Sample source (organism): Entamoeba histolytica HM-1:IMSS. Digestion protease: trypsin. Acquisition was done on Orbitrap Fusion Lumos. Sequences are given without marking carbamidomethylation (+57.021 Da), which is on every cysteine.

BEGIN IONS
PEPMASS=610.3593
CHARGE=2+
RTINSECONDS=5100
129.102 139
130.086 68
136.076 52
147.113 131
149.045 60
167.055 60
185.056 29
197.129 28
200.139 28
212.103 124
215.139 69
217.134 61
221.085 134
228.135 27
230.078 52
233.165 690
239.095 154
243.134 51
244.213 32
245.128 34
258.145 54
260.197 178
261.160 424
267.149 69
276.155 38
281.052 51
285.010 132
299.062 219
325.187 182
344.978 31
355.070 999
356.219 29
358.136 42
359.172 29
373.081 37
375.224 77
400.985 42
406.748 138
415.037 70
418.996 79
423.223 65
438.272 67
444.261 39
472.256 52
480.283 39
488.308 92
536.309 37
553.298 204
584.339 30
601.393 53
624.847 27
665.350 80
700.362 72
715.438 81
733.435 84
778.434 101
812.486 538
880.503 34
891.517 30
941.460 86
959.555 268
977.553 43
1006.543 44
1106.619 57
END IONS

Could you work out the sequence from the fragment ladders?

The precursor at m/z 610.3593 with charge 2+ has a neutral mass of 1218.704 Da.

y ions in order from the C-terminus, measured from water plus a proton (19.018):
y1 147.113: +128.095 = K
y2 260.197: +113.084 = L/I
y3 375.224: +115.027 = D
y4 488.308: +113.084 = L/I
y5 601.393: +113.085 = L/I
y6 715.438: +114.045 = N
y7 812.486: +97.048 = P
y8 959.555: +147.069 = F
y9 1106.619: +147.064 = F
Last y -> MH+ (whole peptide): 113.09 = L/I

Sequence matched: IFFPNIIDLK (theoretical mass 1218.701 Da). These steps cannot tell L from I.

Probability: 0.99
Ion assignments: 129.102 [y1-H2O], 130.086 [y1-NH3], 147.113 [y1], 233.165 [a2], 260.197 [y2], 261.160 [b2], 325.187 [internal-PNI], 359.172 [internal-FPN], 375.224 [y3], 406.748 [y7^2], 438.272 [internal-PNII], 472.256 [internal-FPNI], 480.283 [y8^2], 488.308 [y4], 553.298 [internal-PNIID], 601.393 [y5], 715.438 [y6], 812.486 [y7], 959.555 [y8], 1106.619 [y9]
Another precursor seems to contribute: DNQLLNKDILELFEK (3+, m/z 611.33): 230.078 [b2], 276.155 [y2], 358.136 [b3], 423.223 [y3], 536.309 [y4], 665.350 [y5], 778.434 [y6], 891.517 [y7], 1006.543 [y8]